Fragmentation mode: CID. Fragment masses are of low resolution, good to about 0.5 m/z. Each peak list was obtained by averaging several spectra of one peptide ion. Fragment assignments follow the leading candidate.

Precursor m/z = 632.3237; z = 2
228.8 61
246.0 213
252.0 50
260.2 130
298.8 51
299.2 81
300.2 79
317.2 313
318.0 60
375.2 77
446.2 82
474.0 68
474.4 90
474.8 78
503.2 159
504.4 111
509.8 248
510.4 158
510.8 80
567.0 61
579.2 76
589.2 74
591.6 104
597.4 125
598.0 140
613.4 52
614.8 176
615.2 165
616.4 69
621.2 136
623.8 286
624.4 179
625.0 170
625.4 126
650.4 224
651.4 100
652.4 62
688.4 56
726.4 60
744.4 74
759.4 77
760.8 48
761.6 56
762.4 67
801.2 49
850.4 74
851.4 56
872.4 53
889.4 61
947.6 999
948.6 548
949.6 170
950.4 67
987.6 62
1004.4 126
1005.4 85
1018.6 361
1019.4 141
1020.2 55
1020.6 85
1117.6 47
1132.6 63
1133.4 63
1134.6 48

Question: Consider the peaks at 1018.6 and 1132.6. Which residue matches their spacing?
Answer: The step is 114.0; asparagine (N) has residue mass 114.0 and matches it.

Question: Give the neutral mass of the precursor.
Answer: Using (m/z − 1.00728) × 2, the mass is 1262.633 Da.

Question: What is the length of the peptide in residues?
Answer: 12 residues in total.

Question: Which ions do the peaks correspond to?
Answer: 260.2 y2 | 375.2 y3 | 446.2 y4 | 503.2 y5 | 650.4 y6 | 850.4 y8 | 947.6 y9 | 474.4 y9++ | 1018.6 y10 | 509.8 y10++ | 1132.6 y11 | 567.0 y11++ | 246.0 b2 | 317.2 b3 | 889.4 b9 | 1004.4 b10 | 1117.6 b11 | 299.2 b3-H2O | 597.4 b6-NH3 | 744.4 b7-NH3 | 872.4 b9-NH3 | 651.4 y6 isotope | 948.6 y9 isotope | 1005.4 b10 isotope | 1019.4 y10 isotope

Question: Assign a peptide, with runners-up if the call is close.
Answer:
#1 MNAPSLFGADIK (confident, 99%)

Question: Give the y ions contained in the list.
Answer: y2, y3, y4, y5, y6, y8, y9, y10 and y11.

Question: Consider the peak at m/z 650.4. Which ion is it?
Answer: At m/z 650.4: y6, corresponding to the last 6 residues (FGADIK), charge 1+.

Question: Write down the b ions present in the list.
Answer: b2, b3, b9, b10 and b11.

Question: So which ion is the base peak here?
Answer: What appears at m/z 947.6 is y9, namely the last 9 residues (PSLFGADIK), charge 1+.